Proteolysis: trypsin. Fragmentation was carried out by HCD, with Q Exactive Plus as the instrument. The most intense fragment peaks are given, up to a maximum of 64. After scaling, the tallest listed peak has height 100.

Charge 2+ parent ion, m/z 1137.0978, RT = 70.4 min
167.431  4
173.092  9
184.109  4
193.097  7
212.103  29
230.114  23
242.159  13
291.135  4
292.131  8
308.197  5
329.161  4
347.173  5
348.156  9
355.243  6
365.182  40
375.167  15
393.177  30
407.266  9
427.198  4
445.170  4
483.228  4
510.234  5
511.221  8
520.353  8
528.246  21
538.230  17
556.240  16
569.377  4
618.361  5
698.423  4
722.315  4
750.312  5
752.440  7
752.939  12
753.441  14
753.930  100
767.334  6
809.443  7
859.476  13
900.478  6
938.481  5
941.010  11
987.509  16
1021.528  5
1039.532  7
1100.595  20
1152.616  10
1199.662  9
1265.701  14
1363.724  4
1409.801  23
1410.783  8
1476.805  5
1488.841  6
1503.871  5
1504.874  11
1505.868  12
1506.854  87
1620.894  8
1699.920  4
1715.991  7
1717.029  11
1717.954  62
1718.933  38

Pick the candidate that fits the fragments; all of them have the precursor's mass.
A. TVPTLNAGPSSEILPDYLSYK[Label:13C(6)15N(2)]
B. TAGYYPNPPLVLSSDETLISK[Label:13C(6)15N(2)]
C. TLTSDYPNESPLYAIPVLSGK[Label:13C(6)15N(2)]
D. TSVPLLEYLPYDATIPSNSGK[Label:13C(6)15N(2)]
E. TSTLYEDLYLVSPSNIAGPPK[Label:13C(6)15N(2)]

B
Matches among the b and y ions: 1 for A, 20 for B, 0 for C, 0 for D and 0 for E.

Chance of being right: 99%
Ion assignments: b2 (173.092); b3-18 (212.103); b3 (230.114); y2 (242.159); int. AGY (292.131); int. PPL (308.197); y3 (355.243); a4 (365.182); b4-18 (375.167); b4 (393.177); int. PPLV (407.266); int. PPLVL (520.353); a5 (528.246); b5-18 (538.230); b5 (556.240); y5 (569.377); int. PNPPLV (618.361); y6 (698.423); b7-17 (750.312); y14^2 (753.930); b7 (767.334); y16^2 (859.476); y8 (900.478); y17^2 (941.010); y9 (987.509); y10 (1100.595); y11 (1199.662); y13 (1409.801); y14-18 (1488.841); y14 (1506.854); y15 (1620.894); y16 (1717.954)